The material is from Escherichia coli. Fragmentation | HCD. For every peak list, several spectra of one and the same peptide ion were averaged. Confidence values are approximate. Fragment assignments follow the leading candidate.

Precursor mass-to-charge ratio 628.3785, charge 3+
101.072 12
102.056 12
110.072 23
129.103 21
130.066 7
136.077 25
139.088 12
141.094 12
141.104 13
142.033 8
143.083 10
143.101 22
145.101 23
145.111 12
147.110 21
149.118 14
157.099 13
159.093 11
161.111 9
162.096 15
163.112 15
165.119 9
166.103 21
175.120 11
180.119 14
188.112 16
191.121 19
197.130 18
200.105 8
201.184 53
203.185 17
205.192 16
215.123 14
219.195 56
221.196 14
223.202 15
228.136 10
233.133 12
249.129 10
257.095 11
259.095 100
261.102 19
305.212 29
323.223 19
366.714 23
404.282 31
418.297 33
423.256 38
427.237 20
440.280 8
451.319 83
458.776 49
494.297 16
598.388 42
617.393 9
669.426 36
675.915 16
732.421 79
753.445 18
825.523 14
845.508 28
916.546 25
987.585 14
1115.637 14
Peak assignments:
* 451.319 = y_1
* 598.388 = y_2
* 669.426 = y_3
* 825.523 = y_5
* 404.282 = b_1
* 617.393 = b_3
* 732.421 = b_4
* 845.508 = b_5
* 916.546 = b_6
* 987.585 = b_7
* 1115.637 = b_9
* 200.105 = int. AAG
* 228.136 = int. AGV
* 305.212 = tag ion
Peptide call: (itraq8)-VNVDLAAAGVAFK(itraq8) (very high)
Modifications: an iTRAQ 8-plex tag on the N-terminus and an iTRAQ 8-plex tag on K13
Molecular formula: C72[13C]14H143N21[15N]2O23
Backbone bonds with an ion: 11 of 12
Protein: DNA polymerase III subunit theta (holE, P0ABS8)
Protein positions: 16-28
Taxon: Escherichia coli